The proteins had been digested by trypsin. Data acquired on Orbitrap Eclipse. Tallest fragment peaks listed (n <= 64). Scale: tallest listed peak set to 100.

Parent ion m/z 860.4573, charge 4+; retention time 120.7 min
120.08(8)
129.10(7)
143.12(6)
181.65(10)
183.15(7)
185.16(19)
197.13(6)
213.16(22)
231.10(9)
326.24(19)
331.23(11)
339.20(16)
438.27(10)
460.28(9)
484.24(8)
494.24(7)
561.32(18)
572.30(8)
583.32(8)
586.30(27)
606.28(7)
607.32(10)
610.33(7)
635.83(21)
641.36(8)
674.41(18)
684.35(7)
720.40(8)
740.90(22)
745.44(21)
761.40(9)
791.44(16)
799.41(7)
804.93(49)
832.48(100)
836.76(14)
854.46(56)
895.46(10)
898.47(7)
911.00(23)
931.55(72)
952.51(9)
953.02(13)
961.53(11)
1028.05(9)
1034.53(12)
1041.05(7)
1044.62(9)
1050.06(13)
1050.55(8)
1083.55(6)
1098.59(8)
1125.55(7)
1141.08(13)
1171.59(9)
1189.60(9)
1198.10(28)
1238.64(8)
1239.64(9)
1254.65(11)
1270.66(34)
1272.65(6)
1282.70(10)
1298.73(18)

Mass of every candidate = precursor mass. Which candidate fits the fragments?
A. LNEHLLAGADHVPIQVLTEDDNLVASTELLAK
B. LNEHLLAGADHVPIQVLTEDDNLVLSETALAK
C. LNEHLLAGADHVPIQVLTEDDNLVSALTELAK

Answer: C
In terms of matched b and y ions, the counts are 26 for A, 25 for B and 29 for C.

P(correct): 99%
Ion assignments: y8 = 832.48, y9 = 931.55, b16++ = 854.46, b15++ = 804.93, b12 = 1270.66, b22++ = 1198.10, b11++ = 586.30, b17++ = 911.00, internal VL = 213.16, b14++ = 740.90, b12++ = 635.83, y7 = 745.44, internal VL-CO = 185.16, y5 = 561.32, y6 = 674.41, internal PIQ = 339.20, b7 = 791.44, b23+++ = 836.76, b18-NH3++ = 953.02, b21++ = 1141.08, b10 = 1034.53, b23++ = 1254.65, b18++ = 961.53, y3 = 331.23, internal VPIQ = 438.27, b5 = 607.32, y19-NH3++ = 1028.05, y10 = 1044.62, b11 = 1171.59, b22-NH3++ = 1189.60, y4 = 460.28, internal TE = 231.10, b18-H2O++ = 952.51, b18+++ = 641.36, b6 = 720.40, b4 = 494.24, b13++ = 684.35, y1-H2O = 129.10, internal VP = 197.13, b20++ = 1083.55